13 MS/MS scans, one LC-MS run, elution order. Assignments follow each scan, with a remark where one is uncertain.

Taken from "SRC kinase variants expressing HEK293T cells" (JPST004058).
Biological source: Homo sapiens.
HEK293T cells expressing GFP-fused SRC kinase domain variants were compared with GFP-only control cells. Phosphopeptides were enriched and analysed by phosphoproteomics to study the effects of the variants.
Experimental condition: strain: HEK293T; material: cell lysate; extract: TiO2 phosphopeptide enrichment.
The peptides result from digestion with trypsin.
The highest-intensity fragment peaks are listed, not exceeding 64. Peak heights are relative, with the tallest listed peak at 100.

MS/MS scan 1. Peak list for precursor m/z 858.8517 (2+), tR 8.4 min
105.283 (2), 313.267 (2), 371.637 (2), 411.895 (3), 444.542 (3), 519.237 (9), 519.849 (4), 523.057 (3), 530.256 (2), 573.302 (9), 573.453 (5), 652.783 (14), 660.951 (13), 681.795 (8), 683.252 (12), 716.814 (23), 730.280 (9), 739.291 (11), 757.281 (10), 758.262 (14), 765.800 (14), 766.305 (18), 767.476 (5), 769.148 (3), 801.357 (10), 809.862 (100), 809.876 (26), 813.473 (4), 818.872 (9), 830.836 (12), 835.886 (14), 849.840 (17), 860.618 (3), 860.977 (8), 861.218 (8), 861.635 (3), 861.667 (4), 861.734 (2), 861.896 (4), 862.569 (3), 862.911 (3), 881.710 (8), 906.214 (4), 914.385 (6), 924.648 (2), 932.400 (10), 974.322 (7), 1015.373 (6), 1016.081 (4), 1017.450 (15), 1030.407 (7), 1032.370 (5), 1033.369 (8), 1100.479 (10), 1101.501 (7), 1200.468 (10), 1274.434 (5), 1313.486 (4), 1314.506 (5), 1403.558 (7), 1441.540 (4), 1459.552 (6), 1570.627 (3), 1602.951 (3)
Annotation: [(519.24, "y4+"), (1274.43, "y10+"), (1459.55, "y12+ +GK"), (730.28, "y12++"), (765.80, "y13++ +A"), (1017.45, "b10+"), (1313.49, "b12+ +T(ph)D"), (1441.54, "b13+ +Q"), (932.40, "y8-H3PO4+"), (652.78, "y11-H3PO4++"), (716.81, "y13-H3PO4++"), (757.28, "y13-NH3++"), (1100.48, "b11-H3PO4+"), (809.86, "prec-H3PO4++"), (849.84, "prec-H2O++"), (766.31, "y13++ isotope")]
Ranked matches:
#1 SVAGKEDNTDT(ph)DQEK: 0.85
#2 SVAGKEDNT(ph)DTDQEK: 0.10
The site of the modification is ambiguous.
Elemental formula: C64H106N19O34P | Calculated monoisotopic mass: 1715.6887 Da | Error: +0.1 ppm | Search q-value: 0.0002 | Species: Homo sapiens

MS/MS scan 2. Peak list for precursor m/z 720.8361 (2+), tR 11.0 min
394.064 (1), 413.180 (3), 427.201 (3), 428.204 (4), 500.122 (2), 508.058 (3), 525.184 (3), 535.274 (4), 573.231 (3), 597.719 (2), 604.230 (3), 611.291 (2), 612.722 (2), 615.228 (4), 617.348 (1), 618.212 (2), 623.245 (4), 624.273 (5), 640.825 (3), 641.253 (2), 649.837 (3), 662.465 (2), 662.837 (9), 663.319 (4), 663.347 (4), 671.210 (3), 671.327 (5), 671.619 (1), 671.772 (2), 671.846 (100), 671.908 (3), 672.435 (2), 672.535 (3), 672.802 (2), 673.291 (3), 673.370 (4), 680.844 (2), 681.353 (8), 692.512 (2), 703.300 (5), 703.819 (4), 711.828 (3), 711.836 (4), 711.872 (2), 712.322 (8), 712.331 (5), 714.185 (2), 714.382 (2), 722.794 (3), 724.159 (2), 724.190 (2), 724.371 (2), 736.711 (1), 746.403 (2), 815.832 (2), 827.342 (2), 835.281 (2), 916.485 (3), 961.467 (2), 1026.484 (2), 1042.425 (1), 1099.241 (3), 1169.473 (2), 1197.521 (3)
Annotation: [(714.38, "y6+"), (916.49, "y8+ +TT"), (1197.52, "y10+ +NS(ph)"), (525.18, "b4+"), (1169.47, "b10+"), (427.20, "b4-H3PO4+"), (671.85, "prec-H3PO4++"), (711.83, "prec-H2O++"), (712.32, "prec-NH3++")]
Ranked matches:
#1 RSNS(ph)TTQVSQPR: 0.75
#2 RS(ph)NSTTQVSQPR: 0.15
The site of the modification is ambiguous.
Species: Homo sapiens

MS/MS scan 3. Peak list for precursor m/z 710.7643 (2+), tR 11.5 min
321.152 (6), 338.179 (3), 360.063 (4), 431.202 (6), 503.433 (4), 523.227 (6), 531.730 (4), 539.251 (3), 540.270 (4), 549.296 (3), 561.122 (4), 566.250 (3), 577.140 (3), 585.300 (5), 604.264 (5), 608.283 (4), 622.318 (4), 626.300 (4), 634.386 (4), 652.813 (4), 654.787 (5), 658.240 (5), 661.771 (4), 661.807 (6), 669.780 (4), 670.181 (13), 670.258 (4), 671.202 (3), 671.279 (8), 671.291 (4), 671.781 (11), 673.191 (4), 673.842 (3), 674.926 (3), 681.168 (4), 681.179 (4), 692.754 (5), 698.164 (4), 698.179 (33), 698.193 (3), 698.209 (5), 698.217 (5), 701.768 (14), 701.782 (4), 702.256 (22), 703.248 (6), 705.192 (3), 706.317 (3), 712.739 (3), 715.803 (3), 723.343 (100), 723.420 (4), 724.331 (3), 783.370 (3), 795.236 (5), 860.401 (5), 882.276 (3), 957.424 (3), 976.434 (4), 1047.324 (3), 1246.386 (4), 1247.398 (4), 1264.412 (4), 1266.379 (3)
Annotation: [(338.18, "y2+ +YR"), (539.25, "y5+ +GGS"), (626.30, "y6+ +S"), (723.34, "y7+ +P"), (860.40, "y8+ +H"), (531.73, "y10++ +SD"), (561.12, "b4+"), (698.18, "b5+ +H"), (795.24, "b6+ +P"), (882.28, "b7+ +S"), (1246.39, "b11+"), (321.15, "y2-NH3+"), (608.28, "y6-H2O+"), (706.32, "y7-NH3+"), (957.42, "y9-H2O+"), (523.23, "y10-NH3++"), (670.18, "a5+"), (661.77, "prec-H3PO4++"), (701.77, "prec-H2O++"), (702.26, "prec-NH3++"), (1247.40, "b11+ isotope")]
Ranked matches:
#1 DY(ph)SDHPSGGSYR: 0.95
Elemental formula: C56H78N17O25P | Calculated monoisotopic mass: 1419.5092 Da | Error: +3.4 ppm | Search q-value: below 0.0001

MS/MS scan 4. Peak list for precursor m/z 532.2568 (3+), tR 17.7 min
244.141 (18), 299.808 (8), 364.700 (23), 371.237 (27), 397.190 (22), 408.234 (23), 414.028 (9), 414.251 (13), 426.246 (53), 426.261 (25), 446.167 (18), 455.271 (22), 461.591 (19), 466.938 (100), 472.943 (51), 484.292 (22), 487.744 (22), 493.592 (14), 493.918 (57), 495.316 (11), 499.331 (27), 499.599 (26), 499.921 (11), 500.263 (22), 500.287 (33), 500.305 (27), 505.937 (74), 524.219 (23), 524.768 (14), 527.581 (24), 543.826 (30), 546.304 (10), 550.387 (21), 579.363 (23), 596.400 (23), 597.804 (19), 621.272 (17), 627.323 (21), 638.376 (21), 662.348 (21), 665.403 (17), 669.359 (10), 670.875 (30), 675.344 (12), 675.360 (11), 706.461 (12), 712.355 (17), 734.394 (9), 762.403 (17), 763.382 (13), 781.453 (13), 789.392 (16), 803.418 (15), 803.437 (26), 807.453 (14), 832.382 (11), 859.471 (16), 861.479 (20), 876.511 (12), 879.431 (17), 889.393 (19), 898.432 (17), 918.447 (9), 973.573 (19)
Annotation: [(371.24, "y3+ +PVR"), (499.33, "y4+ +K"), (763.38, "y6+ +S(ph)P"), (487.74, "y8++ +PN"), (244.14, "b2+ +RS"), (524.22, "b4+ +S(ph)L"), (621.27, "b5+ +P"), (579.36, "y5-NH3+"), (665.40, "y6-H3PO4+"), (876.51, "y8-H3PO4+"), (543.83, "y10-H3PO4++"), (627.32, "y11-H3PO4++"), (426.25, "b4-H3PO4+"), (734.39, "b7-H3PO4+"), (499.60, "prec-H3PO4+++")]
Ranked matches:
#1 RSS(ph)LPPNS(ph)PKPVR: 0.70
#2 RS(ph)SLPPNS(ph)PKPVR: 0.30
The site of the modification is ambiguous.
Species: Homo sapiens

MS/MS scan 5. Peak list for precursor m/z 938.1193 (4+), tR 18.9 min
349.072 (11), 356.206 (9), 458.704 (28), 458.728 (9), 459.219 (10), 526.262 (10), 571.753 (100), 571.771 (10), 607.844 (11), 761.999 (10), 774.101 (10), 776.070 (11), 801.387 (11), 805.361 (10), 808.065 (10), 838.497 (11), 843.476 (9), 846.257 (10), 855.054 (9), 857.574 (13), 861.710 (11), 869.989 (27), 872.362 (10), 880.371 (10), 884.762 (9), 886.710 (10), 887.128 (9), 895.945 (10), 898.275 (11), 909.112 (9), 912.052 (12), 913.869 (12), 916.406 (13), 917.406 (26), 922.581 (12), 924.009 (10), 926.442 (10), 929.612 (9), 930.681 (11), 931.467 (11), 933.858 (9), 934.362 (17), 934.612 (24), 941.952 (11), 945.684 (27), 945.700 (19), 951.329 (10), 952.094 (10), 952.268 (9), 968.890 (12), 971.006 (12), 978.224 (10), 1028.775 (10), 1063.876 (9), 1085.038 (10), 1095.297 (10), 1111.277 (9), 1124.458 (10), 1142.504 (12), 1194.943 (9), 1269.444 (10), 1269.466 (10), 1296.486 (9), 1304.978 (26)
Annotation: [(916.41, "y7+"), (458.70, "y7++"), (1142.50, "y9+ +PE"), (571.75, "y9++"), (869.99, "b24+++"), (933.86, "prec-NH3++++")]
Ranked matches:
#1 QRSDDES(ph)PSTSSGSS(ph)DADQRDPAAPEPEEQEER: 0.05
#2 QRS(ph)DDES(ph)PSTSSGSSDADQRDPAAPEPEEQEER: 0.05
#3 QRSDDES(ph)PSTSSGS(ph)SDADQRDPAAPEPEEQEER: 0.05
#4 QRSDDES(ph)PSTSS(ph)GSSDADQRDPAAPEPEEQEER: 0.05
#5 none of these: 0.80
The site of the modification is ambiguous.

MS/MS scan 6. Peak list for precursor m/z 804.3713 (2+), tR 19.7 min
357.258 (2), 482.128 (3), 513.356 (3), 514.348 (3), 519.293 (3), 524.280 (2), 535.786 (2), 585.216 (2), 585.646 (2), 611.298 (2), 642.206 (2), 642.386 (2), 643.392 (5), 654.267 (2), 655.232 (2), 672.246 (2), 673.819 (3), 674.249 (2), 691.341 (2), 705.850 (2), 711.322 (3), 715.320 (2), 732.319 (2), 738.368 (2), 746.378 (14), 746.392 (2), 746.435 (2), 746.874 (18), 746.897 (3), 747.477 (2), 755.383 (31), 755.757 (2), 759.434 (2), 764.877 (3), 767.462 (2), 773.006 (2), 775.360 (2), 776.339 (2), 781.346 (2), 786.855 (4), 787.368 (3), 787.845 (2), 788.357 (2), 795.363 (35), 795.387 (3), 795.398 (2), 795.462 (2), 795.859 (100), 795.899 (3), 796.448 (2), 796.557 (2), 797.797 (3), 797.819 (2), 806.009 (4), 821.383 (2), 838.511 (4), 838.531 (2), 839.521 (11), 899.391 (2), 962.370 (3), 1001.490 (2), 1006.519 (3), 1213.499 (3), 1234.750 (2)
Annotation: [(513.36, "y4+"), (642.39, "y5+ +E"), (838.51, "y7+ +PV"), (611.30, "y10++ +SES(ph)"), (691.34, "y12-H3PO4++"), (585.22, "b5-H2O+"), (672.25, "b6-H3PO4+"), (755.38, "prec-H3PO4++"), (795.36, "prec-H2O++"), (795.86, "prec-NH3++")]
Ranked matches:
#1 QEESES(ph)PVERPLK: 0.70
#2 QEES(ph)ESPVERPLK: 0.20
The site of the modification is ambiguous.
Species: Homo sapiens

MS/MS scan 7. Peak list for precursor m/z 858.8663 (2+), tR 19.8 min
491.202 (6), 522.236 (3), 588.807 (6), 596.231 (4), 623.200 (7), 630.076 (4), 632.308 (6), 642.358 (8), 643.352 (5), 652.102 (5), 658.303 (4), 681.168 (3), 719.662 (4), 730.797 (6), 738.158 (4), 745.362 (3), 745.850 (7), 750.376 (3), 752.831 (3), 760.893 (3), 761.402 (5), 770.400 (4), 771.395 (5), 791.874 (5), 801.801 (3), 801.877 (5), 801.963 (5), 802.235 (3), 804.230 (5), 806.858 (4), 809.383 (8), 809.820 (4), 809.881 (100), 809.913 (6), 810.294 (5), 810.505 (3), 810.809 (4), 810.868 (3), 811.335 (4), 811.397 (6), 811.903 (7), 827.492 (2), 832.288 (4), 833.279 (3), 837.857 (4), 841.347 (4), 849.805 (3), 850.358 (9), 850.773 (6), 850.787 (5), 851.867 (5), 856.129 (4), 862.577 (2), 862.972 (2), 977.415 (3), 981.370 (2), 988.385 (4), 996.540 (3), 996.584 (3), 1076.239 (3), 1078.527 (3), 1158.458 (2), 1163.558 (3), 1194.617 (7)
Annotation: [(642.36, "y5+"), (771.40, "y6+ +E"), (996.54, "y8+ +PK"), (1163.56, "y9+ +S(ph)"), (1194.62, "y10-H3PO4+"), (745.36, "y12-H2O++"), (745.85, "y12-NH3++"), (623.20, "b5-H3PO4+"), (977.42, "b8-H3PO4+"), (809.88, "prec-H3PO4++"), (850.36, "prec-NH3++")]
Ranked matches:
#1 (ac)-S(ph)KSES(ph)PKEPEQLR: 0.55
#2 (ac)-SKS(ph)ES(ph)PKEPEQLR: 0.30
#3 none of these: 0.15
The site of the modification is ambiguous.

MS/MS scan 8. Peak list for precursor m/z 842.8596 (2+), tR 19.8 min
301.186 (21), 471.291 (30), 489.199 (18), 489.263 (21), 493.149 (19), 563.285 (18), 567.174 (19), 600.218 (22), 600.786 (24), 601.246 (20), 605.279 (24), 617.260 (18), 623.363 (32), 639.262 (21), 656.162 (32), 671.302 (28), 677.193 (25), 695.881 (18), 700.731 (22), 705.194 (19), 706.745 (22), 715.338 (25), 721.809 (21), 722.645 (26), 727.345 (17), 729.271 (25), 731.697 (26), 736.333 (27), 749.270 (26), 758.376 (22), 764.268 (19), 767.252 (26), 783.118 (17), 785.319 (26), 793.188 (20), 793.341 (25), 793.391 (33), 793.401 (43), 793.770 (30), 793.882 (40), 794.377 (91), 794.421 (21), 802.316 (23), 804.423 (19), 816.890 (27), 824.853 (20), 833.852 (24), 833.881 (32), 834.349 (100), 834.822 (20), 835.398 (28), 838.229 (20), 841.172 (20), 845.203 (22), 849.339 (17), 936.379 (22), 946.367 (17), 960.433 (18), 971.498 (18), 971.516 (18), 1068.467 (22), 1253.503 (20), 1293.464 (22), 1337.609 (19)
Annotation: [(804.42, "y8+"), (1068.47, "y10+ +PS(ph)"), (489.20, "b5+"), (617.26, "b6+ +Q"), (600.22, "b6-NH3+"), (793.88, "prec-H3PO4++"), (833.85, "prec-H2O++"), (834.35, "prec-NH3++")]
Ranked matches:
#1 ASESNQPS(ph)PGSTLSSR: 0.55
#2 none of these: 0.45

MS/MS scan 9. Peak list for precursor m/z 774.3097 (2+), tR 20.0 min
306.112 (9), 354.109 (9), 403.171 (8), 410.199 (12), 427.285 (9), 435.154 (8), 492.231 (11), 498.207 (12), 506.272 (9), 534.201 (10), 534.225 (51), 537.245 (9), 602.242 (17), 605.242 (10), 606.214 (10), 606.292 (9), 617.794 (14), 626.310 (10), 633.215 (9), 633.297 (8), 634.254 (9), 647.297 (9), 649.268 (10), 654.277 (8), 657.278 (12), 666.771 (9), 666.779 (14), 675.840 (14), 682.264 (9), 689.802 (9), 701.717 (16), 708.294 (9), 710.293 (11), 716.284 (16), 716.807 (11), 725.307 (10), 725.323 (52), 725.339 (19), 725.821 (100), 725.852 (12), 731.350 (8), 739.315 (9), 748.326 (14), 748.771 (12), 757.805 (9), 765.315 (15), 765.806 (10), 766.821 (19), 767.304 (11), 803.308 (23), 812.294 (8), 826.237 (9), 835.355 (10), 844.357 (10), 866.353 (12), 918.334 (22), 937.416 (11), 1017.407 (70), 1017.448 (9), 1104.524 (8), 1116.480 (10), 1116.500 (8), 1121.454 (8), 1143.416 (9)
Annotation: [(492.23, "y4+"), (866.35, "y7+ +EMN"), (682.26, "b5+"), (1143.42, "b9+"), (1121.45, "y9-H3PO4+"), (689.80, "y11-H3PO4++"), (844.36, "b7-H3PO4+"), (725.32, "prec-H3PO4++"), (765.32, "prec-H2O++"), (765.81, "prec-NH3++")]
Ranked matches:
#1 AKES(ph)WEMNSEEK: 0.99
Elemental formula: C61H95N16O27PS | Calculated monoisotopic mass: 1546.6011 Da | Error: +2.4 ppm | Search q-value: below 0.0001 | Species: Homo sapiens

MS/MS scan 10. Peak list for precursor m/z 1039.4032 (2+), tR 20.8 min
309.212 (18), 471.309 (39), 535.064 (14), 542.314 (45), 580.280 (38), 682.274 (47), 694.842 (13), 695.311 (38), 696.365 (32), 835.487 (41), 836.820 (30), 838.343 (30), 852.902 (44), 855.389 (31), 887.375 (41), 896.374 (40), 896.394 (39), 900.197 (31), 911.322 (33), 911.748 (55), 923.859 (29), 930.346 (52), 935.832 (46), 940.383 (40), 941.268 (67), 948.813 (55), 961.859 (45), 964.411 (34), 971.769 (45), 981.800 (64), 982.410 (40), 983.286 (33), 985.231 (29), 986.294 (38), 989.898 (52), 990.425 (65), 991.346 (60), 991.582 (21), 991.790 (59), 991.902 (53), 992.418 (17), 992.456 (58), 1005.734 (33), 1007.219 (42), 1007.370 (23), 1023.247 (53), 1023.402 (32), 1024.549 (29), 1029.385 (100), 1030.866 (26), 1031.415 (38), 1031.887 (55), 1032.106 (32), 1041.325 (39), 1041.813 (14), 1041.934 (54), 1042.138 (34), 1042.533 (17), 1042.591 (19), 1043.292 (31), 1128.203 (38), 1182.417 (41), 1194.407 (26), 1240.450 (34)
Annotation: [(580.28, "y5+"), (695.31, "y6+ +D"), (1240.45, "y11+"), (838.34, "b7+"), (930.35, "y16-H2O++"), (855.39, "b8-H3PO4+"), (1007.37, "b9-NH3+"), (990.43, "prec-H3PO4++")]
Ranked matches:
#1 LSQVNES(ph)DADDEDNYGAR: 0.50
#2 LS(ph)QVNESDADDEDNYGAR: 0.05
#3 none of these: 0.45
The site of the modification is ambiguous.

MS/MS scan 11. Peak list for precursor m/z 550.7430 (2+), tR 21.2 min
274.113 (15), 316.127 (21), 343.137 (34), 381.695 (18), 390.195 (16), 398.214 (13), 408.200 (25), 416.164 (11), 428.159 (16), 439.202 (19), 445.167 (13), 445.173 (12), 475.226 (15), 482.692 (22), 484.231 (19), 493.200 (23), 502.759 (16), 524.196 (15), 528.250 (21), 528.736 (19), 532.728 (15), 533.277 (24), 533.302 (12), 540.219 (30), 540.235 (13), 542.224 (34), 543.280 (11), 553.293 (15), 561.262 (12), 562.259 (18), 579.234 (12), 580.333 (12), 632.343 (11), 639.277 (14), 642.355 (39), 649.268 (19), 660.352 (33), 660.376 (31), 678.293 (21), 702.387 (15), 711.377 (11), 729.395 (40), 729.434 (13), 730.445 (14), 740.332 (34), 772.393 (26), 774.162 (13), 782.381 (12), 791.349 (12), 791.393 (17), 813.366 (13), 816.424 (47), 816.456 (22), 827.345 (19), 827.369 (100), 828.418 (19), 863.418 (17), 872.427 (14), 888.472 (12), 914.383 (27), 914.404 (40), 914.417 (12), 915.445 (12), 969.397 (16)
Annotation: [(540.22, "y4+"), (639.28, "y5+ +V"), (740.33, "y6+ +T"), (827.37, "y7+ +S"), (914.40, "y8+ +S"), (561.26, "b5+"), (642.36, "y6-H3PO4+"), (729.40, "y7-H3PO4+"), (816.42, "y8-H3PO4+"), (343.14, "b3-H2O+"), (542.22, "prec-NH3++")]
Ranked matches:
#1 WSSTVTS(ph)PR: 0.85
#2 WSSTVT(ph)SPR: 0.10
The site of the modification is ambiguous.
Elemental formula: C44H70N13O18P | Calculated monoisotopic mass: 1099.4699 Da | Error: +1.4 ppm | Species: Homo sapiens

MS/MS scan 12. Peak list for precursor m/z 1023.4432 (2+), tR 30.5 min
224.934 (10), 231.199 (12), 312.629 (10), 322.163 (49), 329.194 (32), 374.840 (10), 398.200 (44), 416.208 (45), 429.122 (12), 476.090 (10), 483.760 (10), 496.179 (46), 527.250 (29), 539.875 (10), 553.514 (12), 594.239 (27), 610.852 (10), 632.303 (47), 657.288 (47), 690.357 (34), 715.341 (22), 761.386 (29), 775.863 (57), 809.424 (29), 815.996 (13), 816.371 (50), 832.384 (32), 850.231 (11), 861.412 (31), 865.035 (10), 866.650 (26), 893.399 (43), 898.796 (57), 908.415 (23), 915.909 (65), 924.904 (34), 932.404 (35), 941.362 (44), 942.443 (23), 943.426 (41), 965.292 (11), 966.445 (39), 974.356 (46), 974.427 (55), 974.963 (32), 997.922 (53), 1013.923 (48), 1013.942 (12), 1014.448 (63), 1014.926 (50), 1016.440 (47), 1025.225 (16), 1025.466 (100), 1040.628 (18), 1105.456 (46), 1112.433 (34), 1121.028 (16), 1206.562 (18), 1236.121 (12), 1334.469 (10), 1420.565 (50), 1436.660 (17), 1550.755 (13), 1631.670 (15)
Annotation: [(329.19, "y3+ +PGR"), (632.30, "y6+ +TSD"), (861.41, "y8+ +TQ"), (775.86, "y14++"), (832.38, "y15++ +L"), (496.18, "b4+"), (398.20, "b4-H3PO4+"), (809.42, "b8-H3PO4+"), (1014.45, "prec-H2O++"), (1014.93, "prec-NH3++"), (527.25, "int PNSLD")]
Ranked matches:
#1 S(ph)QSLPNSLDYTQTSDPGR: 0.75
#2 SQSLPNSLDY(ph)TQTSDPGR: 0.10
#3 none of these: 0.15
The site of the modification is ambiguous.
Species: Homo sapiens

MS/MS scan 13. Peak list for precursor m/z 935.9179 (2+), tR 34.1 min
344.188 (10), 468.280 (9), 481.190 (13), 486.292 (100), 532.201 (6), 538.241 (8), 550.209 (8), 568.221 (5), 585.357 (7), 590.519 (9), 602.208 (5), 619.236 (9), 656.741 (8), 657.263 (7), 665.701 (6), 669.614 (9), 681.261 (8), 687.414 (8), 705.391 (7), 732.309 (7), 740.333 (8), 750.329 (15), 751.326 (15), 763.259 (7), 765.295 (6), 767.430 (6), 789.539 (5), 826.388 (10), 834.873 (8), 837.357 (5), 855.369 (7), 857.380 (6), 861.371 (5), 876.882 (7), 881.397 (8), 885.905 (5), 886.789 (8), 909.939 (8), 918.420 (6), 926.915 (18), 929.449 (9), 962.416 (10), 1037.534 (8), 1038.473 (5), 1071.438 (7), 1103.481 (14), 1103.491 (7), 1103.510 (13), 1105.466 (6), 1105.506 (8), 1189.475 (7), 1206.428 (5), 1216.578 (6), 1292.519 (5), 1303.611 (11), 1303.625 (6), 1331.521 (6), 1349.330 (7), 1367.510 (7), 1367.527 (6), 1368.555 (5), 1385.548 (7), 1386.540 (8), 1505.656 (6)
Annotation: [(486.29, "y4+"), (585.36, "y5+ +V"), (929.45, "y7+ +Y(ph)T"), (1103.51, "y9+ +SS"), (1216.58, "y10+ +L"), (1303.63, "y11+ +S"), (1505.66, "y13+ +DS"), (834.87, "y14++ +Y"), (481.19, "b4+"), (568.22, "b5+ +S"), (855.37, "b8+ +SLS"), (1385.55, "b12+"), (468.28, "y4-H2O+"), (876.88, "y15-NH3++"), (550.21, "b5-H2O+"), (750.33, "b7-H2O+"), (837.36, "b8-H2O+"), (1367.53, "b12-H2O+"), (926.92, "prec-H2O++")]
Ranked matches:
#1 TTYDSSLSSY(ph)TVPLEK: 0.98
Elemental formula: C79H124N17O33P | Calculated monoisotopic mass: 1869.8285 Da | Error: -3.9 ppm | Species: Homo sapiens